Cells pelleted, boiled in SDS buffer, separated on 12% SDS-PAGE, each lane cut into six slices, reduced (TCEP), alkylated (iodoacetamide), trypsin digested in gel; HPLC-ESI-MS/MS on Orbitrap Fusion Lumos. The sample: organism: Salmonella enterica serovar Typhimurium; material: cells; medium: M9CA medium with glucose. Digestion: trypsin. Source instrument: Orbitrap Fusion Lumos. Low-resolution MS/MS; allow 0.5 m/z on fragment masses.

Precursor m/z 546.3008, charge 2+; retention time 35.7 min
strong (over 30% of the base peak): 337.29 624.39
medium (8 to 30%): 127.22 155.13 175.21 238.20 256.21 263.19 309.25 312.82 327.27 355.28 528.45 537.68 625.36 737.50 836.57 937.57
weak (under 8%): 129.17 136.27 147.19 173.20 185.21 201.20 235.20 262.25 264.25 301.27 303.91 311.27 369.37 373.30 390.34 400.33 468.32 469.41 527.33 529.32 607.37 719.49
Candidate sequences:
- [Delta:H(2)C(2)]-GATVLPHGTGR, 0.85
Modifications: an acetaldehyde adduct on the N-terminus
Monoisotopic mass: 1090.5883 Da
Precursor mass error: -1.2 ppm
Explained intensity: 80%
Observed mass: 1090.587 Da
Residues the ladder does not order: G1-A2, G8-G10
Assigned peaks: 175.21 [y1+], 390.34 [y4+], 527.33 [y5+], 624.39 [y6+], 312.82 [y6++], 737.50 [y7+], 369.37 [y7++], 836.57 [y8+], 937.57 [y9+], 155.13 [b2+], 256.21 [b3+], 355.28 [b4+], 468.32 [b5+], 373.30 [y4-NH3+], 607.37 [y6-NH3+], 719.49 [y7-H2O+], 238.20 [b3-H2O+], 337.29 [b4-H2O+], 127.22 [a2+], 327.27 [a4+], 537.68 [prec-H2O++], 625.36 [y6+ isotope]